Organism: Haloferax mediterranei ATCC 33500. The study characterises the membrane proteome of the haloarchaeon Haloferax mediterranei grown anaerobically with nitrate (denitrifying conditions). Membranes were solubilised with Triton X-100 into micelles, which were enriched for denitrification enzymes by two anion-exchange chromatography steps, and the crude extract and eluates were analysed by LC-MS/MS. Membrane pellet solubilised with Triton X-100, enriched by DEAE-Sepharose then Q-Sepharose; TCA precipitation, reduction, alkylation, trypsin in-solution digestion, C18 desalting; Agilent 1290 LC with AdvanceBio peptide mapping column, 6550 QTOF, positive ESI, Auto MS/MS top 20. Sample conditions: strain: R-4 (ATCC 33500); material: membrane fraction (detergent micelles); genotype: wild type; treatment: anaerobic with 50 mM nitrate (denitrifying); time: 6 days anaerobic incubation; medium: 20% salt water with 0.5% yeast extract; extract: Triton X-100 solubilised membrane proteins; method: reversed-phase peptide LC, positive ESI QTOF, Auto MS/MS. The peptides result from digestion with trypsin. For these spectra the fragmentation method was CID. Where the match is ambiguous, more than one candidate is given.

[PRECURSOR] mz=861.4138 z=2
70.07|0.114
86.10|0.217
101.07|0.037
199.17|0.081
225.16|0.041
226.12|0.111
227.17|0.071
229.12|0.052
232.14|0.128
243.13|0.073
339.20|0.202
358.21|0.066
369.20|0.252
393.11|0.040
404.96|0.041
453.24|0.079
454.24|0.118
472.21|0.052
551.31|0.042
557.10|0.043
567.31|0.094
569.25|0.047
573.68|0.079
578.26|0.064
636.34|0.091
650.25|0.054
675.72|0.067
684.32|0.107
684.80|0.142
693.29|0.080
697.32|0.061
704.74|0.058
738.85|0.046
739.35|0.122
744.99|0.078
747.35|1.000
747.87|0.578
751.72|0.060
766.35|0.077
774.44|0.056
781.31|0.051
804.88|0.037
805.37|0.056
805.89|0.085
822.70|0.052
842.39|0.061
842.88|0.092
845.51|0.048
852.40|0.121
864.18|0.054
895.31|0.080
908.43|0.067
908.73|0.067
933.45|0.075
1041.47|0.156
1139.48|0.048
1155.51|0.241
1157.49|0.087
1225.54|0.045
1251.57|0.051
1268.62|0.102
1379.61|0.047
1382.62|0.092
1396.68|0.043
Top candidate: LDPQINEDIWEHGR [99%]
PTMs: none; Chemical formula: C75H112N22O25; Monoisotopic mass: 1720.8169 Da; Mass error: -2.2 ppm; Share of listed intensity explained: 47%; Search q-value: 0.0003; Taxon: Haloferax mediterranei; Residues the ladder does not order: E7-I9, W10-E11, G13-R14
Marked peaks: Imm-P at 70.07; Imm-L/I at 86.10; b2 at 229.12; y2 at 232.14; y3 at 369.20; b4 at 454.24; b5 at 567.31; y9-H2O++ at 569.25; y9++ at 578.26; y5 at 684.32; PQINED internal at 697.32; y12-NH3++ at 738.85; y12++ at 747.35; y13++ at 804.88; y13++ isotope at 805.37; precursor-H2O++ at 852.40; y8 at 1041.47; y9 at 1155.51; y10-NH3 at 1251.57; y10 at 1268.62; y11-NH3 at 1379.61; y11 at 1396.68